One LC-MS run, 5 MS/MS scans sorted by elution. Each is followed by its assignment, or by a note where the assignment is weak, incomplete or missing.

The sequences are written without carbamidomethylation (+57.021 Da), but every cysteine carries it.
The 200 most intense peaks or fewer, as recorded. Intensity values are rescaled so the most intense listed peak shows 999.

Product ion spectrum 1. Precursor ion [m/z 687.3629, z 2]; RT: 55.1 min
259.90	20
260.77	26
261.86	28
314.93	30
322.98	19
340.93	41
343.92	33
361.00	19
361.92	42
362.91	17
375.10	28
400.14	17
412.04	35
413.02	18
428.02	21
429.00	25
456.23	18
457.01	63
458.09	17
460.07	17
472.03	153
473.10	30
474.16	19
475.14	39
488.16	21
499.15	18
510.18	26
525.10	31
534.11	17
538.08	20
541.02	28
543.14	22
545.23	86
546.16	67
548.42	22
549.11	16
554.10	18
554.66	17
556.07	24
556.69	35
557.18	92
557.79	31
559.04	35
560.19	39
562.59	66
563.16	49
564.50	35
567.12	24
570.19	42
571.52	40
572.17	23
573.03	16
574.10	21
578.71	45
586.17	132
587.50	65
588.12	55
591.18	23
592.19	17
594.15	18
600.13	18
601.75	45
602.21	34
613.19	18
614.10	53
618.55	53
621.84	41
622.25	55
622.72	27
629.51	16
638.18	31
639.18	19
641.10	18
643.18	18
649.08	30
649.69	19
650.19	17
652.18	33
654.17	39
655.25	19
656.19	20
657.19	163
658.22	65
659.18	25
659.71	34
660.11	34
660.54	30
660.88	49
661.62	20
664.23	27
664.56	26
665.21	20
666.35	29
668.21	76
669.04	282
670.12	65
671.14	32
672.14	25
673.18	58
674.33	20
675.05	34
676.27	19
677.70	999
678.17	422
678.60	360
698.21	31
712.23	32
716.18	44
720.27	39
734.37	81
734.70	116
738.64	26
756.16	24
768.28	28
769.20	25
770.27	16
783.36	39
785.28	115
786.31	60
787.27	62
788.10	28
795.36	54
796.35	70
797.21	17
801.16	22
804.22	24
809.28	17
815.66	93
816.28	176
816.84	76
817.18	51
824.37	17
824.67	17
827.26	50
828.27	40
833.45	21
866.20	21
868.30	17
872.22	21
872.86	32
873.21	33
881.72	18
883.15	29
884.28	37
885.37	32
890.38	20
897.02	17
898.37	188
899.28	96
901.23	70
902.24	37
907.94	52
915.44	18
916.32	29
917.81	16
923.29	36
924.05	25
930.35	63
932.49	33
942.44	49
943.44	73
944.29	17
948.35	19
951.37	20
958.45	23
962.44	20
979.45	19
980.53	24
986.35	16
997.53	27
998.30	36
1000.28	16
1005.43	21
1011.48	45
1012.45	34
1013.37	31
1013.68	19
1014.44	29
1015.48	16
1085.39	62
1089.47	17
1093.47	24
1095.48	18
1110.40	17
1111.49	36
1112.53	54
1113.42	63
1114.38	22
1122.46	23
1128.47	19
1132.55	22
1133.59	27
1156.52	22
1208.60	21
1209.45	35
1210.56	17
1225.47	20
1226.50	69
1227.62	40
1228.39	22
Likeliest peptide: METILQANPDIK with an M+1 precursor, probability 99%
Peak assignments: 361.92 b3, 375.10 y3, 472.03 y4, 473.10 y4 13C, 475.14 b4, 557.18 y10++, 560.19 a5, 570.19 b5-H2O, 586.17 y5, 588.12 b5, 657.19 y6, 658.22 y6 13C, 677.70 precursor-H2O++, 698.21 b6-H2O, 716.18 b6, 785.28 y7, 786.31 y7 13C, 787.27 b7, 788.10 b7 13C, 884.28 b8-NH3, 898.37 y8, 899.28 y8 13C, 901.23 b8, 902.24 b8 13C, 998.30 b9, 1011.48 y9, 1012.45 y9 13C, 1112.53 y10, 1113.42 b10, 1114.38 b10 13C, 1209.45 b11-NH3, 1210.56 b11-NH3 13C, 1226.50 b11, 1227.62 b11 13C

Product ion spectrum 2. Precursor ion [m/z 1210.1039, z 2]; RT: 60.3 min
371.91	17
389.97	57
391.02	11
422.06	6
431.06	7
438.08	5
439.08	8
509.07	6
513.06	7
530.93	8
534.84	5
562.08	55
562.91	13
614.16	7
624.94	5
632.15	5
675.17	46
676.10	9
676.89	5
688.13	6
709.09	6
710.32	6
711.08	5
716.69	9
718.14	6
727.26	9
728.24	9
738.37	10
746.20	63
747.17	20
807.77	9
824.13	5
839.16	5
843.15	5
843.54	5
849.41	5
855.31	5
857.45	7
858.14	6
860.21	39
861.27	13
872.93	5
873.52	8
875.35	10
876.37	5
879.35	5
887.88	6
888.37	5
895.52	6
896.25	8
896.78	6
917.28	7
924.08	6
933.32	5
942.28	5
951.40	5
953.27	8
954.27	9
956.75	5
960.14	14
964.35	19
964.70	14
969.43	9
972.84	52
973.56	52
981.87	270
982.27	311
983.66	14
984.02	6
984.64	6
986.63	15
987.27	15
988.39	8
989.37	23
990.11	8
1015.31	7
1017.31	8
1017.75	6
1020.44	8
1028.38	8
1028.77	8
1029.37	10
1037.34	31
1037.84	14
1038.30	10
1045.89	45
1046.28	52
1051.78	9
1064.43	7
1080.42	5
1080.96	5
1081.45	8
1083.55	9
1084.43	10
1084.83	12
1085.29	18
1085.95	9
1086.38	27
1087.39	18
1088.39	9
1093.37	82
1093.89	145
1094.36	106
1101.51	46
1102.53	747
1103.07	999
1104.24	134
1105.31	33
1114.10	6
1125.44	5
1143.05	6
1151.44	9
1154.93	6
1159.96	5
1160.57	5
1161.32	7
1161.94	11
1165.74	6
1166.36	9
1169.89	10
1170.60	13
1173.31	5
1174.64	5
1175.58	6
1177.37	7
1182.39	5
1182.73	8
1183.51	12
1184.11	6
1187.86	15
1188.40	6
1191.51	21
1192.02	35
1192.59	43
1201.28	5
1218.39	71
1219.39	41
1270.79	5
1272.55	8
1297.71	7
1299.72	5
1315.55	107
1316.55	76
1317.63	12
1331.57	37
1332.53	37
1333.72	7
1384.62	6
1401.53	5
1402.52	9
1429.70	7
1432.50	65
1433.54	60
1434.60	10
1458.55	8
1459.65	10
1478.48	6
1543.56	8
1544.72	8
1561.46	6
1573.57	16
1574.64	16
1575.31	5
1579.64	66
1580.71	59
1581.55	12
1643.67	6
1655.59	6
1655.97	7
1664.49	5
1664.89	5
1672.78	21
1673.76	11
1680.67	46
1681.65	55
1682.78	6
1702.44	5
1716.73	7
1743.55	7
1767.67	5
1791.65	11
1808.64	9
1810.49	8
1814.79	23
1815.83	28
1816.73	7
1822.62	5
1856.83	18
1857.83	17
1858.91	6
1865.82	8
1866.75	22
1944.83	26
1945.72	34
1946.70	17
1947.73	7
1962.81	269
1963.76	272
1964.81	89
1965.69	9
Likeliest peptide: VDLKPGQTFTLDNNEALGDQSR with an M+1 precursor, probability 98%
Peak assignments: 389.97 y3, 391.02 y3 13C, 562.08 y5, 562.91 y5 13C, 675.17 y6, 676.10 y6 13C, 746.20 y7, 747.17 y7 13C, 972.84 y18-H2O++, 982.27 y18++, 989.37 y9, 1045.89 y19++, 1086.38 y10-NH3, 1093.37 y20-H2O++, 1102.53 y20++, 1218.39 y11, 1219.39 y11 13C, 1315.55 b12, 1316.55 b12 13C, 1331.57 y12, 1332.53 y12 13C, 1432.50 y13, 1433.54 y13 13C, 1579.64 y14, 1580.71 y14 13C, 1672.78 b15, 1673.76 b15 13C, 1680.67 y15, 1681.65 y15 13C, 1944.83 y18-H2O, 1945.72 y18-NH3, 1946.70 y18-NH3 13C, 1962.81 y18, 1963.76 y18 13C

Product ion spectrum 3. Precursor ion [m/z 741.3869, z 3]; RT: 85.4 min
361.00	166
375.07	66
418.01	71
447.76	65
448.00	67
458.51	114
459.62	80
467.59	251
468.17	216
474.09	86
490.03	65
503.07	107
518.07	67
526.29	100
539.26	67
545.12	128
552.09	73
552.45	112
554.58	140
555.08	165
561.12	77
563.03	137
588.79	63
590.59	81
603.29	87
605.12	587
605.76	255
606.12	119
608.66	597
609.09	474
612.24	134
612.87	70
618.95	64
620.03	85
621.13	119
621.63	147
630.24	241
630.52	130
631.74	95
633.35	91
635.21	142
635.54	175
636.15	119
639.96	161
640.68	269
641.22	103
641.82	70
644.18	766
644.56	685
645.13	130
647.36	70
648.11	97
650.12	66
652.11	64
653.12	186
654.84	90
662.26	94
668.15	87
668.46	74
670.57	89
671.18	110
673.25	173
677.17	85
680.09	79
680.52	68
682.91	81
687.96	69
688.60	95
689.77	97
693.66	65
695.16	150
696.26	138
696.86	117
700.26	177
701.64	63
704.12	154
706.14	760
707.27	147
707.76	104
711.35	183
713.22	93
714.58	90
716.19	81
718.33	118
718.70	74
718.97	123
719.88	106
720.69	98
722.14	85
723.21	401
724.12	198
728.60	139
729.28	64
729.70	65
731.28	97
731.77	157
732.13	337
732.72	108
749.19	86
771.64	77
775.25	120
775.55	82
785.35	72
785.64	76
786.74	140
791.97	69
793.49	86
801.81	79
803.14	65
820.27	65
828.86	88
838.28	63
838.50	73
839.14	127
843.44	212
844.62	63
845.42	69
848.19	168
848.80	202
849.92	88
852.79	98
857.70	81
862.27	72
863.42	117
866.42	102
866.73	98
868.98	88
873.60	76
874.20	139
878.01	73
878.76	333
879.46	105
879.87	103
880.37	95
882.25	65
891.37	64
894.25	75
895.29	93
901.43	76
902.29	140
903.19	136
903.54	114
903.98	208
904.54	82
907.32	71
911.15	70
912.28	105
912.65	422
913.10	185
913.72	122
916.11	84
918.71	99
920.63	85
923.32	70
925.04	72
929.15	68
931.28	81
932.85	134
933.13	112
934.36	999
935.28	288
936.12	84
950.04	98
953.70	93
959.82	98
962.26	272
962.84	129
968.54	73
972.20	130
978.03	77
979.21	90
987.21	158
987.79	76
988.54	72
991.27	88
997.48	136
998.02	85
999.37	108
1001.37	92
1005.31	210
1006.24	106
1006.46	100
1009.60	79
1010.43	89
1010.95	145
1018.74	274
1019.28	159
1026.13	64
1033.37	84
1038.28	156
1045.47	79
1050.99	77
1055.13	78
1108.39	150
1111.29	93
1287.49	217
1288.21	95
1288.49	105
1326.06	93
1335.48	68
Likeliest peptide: RDFWLAEANLAPAIYGGGATK with an M+1 precursor, probability 99%
Peak assignments: 467.59 y10++, 605.12 b4, 608.66 b10++, 635.21 y7-H2O or b11-H2O++, 644.18 b11++, 653.12 y7, 700.26 b5-H2O, 718.33 b5, 820.27 y9-NH3, 866.42 b15++, 923.32 b17++, 934.36 y10, 935.28 y10 13C, 1005.31 y11, 1006.24 y11 13C, 1287.49 b11

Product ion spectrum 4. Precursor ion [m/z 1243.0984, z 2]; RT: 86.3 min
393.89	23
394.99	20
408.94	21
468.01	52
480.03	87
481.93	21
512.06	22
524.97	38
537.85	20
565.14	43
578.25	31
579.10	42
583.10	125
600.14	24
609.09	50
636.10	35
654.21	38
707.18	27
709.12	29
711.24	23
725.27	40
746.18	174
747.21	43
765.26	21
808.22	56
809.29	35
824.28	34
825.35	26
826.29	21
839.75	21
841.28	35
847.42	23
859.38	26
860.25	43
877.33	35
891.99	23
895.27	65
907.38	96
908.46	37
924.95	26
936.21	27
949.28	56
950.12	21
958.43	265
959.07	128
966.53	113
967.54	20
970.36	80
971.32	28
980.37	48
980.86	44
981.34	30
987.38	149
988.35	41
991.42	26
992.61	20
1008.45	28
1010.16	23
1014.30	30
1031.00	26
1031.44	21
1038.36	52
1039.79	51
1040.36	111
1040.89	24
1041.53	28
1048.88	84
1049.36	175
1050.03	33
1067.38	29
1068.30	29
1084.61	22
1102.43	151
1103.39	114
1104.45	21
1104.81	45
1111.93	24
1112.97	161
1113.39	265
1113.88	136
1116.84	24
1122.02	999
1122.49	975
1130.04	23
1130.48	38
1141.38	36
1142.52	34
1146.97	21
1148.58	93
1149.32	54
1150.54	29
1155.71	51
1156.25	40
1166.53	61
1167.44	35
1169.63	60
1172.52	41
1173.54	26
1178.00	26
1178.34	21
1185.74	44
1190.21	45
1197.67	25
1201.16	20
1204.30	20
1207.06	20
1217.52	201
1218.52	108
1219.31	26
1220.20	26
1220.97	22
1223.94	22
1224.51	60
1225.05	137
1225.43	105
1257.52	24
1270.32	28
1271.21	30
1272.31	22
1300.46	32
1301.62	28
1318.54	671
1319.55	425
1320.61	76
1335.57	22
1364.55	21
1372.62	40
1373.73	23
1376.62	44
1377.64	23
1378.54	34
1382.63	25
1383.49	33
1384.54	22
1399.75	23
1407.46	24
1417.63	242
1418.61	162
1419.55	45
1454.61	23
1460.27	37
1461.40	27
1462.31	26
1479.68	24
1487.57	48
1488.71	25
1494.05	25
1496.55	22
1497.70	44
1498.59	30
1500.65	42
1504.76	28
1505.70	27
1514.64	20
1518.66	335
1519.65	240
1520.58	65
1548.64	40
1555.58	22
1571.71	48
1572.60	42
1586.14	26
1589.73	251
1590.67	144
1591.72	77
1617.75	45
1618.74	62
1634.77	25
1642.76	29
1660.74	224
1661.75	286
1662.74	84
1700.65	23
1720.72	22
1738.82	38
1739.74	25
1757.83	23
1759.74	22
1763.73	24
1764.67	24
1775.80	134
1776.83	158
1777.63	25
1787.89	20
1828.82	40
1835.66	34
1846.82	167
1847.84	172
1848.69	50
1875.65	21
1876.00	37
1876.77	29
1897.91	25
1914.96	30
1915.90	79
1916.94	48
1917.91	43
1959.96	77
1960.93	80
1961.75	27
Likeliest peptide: LQPADIADAATVTDDQIHEAFDK with an M+1 precursor, probability 99%
Peak assignments: 746.18 y6, 747.21 y6 13C, 824.28 b8, 859.38 y7, 877.33 b9-H2O, 966.53 b10, 967.54 b10 13C, 970.36 y8-NH3, 971.32 y8-NH3 13C, 987.38 y8, 988.35 y8 13C, 1102.43 y9, 1103.39 y9 13C, 1112.97 y21-H2O++, 1122.02 y21++, 1148.58 b12-H2O, 1166.53 b12, 1167.44 b12 13C, 1217.52 y10, 1218.52 y10 13C, 1318.54 y11, 1319.55 y11 13C, 1382.63 b14, 1417.63 y12, 1418.61 y12 13C, 1479.68 b15-H2O, 1497.70 b15, 1498.59 b15 13C, 1500.65 y13-H2O, 1518.66 y13, 1519.65 y13 13C, 1571.71 y14-H2O, 1589.73 y14, 1590.67 y14 13C, 1642.76 y15-H2O, 1660.74 y15, 1661.75 y15 13C, 1738.82 b17, 1739.74 b17 13C, 1775.80 y16, 1776.83 y16 13C, 1828.82 y17-H2O, 1846.82 y17, 1847.84 y17 13C, 1959.96 y18, 1960.93 y18 13C

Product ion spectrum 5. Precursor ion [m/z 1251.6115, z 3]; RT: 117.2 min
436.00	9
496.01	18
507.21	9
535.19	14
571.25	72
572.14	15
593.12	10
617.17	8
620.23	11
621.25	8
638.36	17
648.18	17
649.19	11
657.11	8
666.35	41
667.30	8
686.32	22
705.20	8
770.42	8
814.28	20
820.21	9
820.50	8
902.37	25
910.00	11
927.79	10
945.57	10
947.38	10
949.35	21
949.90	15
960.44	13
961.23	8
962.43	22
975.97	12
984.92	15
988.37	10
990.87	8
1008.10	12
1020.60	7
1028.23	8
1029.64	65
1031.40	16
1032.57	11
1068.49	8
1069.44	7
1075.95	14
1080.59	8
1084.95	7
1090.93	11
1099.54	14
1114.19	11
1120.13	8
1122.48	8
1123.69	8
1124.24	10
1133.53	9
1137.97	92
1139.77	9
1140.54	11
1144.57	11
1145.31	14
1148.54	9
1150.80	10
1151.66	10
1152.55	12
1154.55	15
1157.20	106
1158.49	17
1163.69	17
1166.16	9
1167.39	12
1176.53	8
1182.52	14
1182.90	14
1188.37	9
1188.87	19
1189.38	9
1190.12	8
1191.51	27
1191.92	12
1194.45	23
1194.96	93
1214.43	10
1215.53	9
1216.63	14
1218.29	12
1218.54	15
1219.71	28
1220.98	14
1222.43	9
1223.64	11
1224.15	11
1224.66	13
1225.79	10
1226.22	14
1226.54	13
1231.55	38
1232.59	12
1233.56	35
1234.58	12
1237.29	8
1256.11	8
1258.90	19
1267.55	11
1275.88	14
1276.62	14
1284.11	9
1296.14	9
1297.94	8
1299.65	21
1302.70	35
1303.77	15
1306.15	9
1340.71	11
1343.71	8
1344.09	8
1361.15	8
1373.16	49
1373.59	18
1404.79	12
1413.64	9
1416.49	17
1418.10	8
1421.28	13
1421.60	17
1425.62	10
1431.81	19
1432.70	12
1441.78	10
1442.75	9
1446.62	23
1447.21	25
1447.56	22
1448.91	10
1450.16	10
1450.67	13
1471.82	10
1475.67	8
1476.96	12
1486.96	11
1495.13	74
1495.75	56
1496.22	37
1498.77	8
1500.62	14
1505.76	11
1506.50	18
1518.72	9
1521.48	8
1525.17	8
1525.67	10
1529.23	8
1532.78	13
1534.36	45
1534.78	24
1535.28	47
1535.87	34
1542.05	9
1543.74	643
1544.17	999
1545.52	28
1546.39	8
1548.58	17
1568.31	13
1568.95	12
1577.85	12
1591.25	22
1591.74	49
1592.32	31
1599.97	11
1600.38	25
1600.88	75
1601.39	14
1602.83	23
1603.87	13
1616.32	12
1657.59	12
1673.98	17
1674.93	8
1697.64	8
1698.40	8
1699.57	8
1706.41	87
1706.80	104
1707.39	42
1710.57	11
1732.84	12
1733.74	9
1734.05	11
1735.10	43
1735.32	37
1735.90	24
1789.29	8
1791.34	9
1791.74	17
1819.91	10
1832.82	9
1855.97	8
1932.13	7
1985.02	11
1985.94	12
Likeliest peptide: VALGPDLPPFFTDDANLAHDLTEASLETDDPLWR with an M+1 precursor, probability 50%; alternatively VALGPDLPPFFTDDANLAHDLTEASLETDDPIWR with an M+1 precursor, probability 45%
The sequence fits with Ile and with Leu.
Peak assignments (first sequence): 571.25 y4, 572.14 y4 13C, 666.35 b7, 667.30 b7 13C, 686.32 y5, 902.37 y7, 949.35 y16++, 1029.64 y27+++, 1137.97 y30+++, 1157.20 y31+++, 1191.51 y21++, 1194.96 y32+++, 1231.55 y10, 1232.59 y10 13C, 1299.65 y23++, 1302.70 y11, 1303.77 y11 13C, 1373.16 y24++, 1446.62 y25++, 1495.13 y26++, 1534.78 y27-H2O++, 1544.17 y27++, 1600.38 y28++, 1706.80 y30++, 1735.10 y31++

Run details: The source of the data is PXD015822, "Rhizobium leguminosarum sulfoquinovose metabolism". Organism of origin: Rhizobium cf. leguminosarum. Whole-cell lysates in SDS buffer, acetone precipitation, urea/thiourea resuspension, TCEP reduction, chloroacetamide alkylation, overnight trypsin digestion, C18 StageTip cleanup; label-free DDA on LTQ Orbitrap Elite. For digestion, trypsin was used. The peptide ions were fragmented by CID; the mass spectrometer was LTQ Orbitrap Elite. The fragment scans are low resolution (about ±0.5 m/z).